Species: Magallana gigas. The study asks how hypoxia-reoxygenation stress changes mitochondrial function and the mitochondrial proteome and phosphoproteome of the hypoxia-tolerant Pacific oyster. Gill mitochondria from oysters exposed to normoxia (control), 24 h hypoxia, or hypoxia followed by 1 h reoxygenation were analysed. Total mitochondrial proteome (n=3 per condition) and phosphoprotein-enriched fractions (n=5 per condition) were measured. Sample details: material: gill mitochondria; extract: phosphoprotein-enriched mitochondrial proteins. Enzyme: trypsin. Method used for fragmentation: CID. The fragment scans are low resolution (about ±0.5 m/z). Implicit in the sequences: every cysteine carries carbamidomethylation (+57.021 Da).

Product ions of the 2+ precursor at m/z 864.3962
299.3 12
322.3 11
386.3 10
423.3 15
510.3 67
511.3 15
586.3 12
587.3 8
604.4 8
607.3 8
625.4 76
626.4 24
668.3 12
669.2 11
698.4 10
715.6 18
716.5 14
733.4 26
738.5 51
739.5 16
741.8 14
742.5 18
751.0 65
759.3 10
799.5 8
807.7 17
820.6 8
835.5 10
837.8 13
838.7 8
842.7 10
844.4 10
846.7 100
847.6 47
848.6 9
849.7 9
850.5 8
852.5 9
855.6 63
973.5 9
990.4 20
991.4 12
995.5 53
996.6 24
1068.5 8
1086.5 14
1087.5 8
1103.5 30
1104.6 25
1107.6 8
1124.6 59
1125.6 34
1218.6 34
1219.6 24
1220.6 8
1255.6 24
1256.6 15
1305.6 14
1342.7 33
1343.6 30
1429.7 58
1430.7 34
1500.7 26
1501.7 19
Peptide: NLASSMEQELDSTFR (near certain, 99%)
Modified residues: none; Chemical formula: C71H114N20O28S; Precursor mass error: -3.1 ppm; Bond coverage: 12 of 14; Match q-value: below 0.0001; From protein: Uncharacterized protein (A0A8W8IP63); Species: Magallana gigas; Measured neutral mass: 1726.778 Da; Order taken from the database: Q8-E9, F14-R15
Fragment annotation:
299.3 12 b(3)
322.3 11 y(2)
386.3 10 b(4)
423.3 15 y(3)
510.3 67 y(4)
511.3 15 y(4) isotope
586.3 12 b(6)-H2O
587.3 8 none
604.4 8 b(6)
607.3 8 y(5)-H2O
625.4 76 y(5)
626.4 24 y(5) isotope
668.3 12 none
669.2 11 none
698.4 10 none
715.6 18 y(12)++
716.5 14 none
733.4 26 b(7)
738.5 51 y(6)
739.5 16 y(6) isotope
741.8 14 none
742.5 18 none
751.0 65 y(13)++
759.3 10 none
799.5 8 none
807.7 17 y(14)++
820.6 8 none
835.5 10 none
837.8 13 none
838.7 8 none
842.7 10 none
844.4 10 b(8)-NH3
846.7 100 none
847.6 47 none
848.6 9 none
849.7 9 none
850.5 8 none
852.5 9 none
855.6 63 p-H2O++
973.5 9 b(9)-NH3
990.4 20 b(9)
991.4 12 b(9) isotope
995.5 53 y(8)
996.6 24 y(8) isotope
1068.5 8 none
1086.5 14 b(10)-NH3
1087.5 8 b(10)-NH3 isotope
1103.5 30 b(10)
1104.6 25 b(10) isotope
1107.6 8 y(9)-NH3
1124.6 59 y(9)
1125.6 34 y(9) isotope
1218.6 34 b(11)
1219.6 24 b(11) isotope
1220.6 8 none
1255.6 24 y(10)
1256.6 15 y(10) isotope
1305.6 14 b(12)
1342.7 33 y(11)
1343.6 30 y(11) isotope
1429.7 58 y(12)
1430.7 34 y(12) isotope
1500.7 26 y(13)
1501.7 19 y(13) isotope